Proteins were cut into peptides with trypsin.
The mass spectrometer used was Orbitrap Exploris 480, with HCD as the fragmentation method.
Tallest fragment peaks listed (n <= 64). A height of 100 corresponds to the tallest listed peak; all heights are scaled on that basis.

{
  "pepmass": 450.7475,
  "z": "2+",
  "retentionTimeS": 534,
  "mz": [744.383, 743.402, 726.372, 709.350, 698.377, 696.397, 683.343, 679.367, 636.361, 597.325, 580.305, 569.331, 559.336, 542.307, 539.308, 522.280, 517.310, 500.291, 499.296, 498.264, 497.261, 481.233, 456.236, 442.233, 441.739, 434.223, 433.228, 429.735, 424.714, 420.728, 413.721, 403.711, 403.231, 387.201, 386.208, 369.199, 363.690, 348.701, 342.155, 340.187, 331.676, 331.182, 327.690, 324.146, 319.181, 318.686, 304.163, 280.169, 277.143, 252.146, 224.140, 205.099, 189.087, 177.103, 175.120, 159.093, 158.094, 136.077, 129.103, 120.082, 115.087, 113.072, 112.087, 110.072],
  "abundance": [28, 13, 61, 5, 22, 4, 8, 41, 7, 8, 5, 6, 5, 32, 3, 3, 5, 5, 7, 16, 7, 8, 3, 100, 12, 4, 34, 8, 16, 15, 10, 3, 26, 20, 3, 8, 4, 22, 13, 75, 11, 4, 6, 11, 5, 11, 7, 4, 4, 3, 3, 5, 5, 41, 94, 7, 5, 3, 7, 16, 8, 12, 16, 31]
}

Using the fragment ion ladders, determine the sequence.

A neutral mass of 899.480 Da follows from the precursor at m/z 450.7475 with charge 2+.

The y series is read from the C-terminus and starts from water plus a proton (19.018):
y1 175.120: +156.102 = R
y2 304.163: +129.043 = E
y3 403.231: +99.068 = V
y4 559.336: +156.105 = R
y5 696.397: +137.061 = H
From: last y ion; to: whole peptide (MH+); difference: 204.09 = perhaps F + G (order unknown)

b series, reading in from the N-terminus, initial value a proton (1.007):
b2 205.099: +204.092 = perhaps F + G (order unknown)
b3 342.155: +137.056 = H
b4 498.264: +156.109 = R
b5 597.325: +99.061 = V
b6 726.372: +129.047 = E
Difference between MH+ less water and the last b ion: 156.11 = R

Combined: [204.092 Da]HRVER. These steps give only the mass of each gap.

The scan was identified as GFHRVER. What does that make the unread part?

Gap 204.092 -> GF (204.090)
Total: 899.473 Da calculated, 899.480 Da from the precursor.

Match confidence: very likely, 95%
Peak annotations:
ion	m/z
y1 +R	175.120
y2 +E	304.163
y3 +V	403.231
y4 +R	559.336
y4++	280.169
y5 +H	696.397
y5++	348.701
b2 +GF	205.099
b3 +H	342.155
b4 +R	498.264
b5 +V	597.325
b6 +E	726.372
b6++	363.690
y1-NH3	158.094
y3-NH3	386.208
y4-NH3	542.307
y5-NH3	679.367
y5-NH3++	340.187
y6-NH3++	413.721
b3-H2O	324.146
b4-NH3	481.233
b5-NH3	580.305
b6-NH3	709.350
a2	177.103
a5	569.331
a6	698.377
prec-H2O++	441.739
prec-NH3++	442.233
int(HRVE)	522.280
H immonium	110.072
R-NH3 immonium	112.087
F immonium	120.082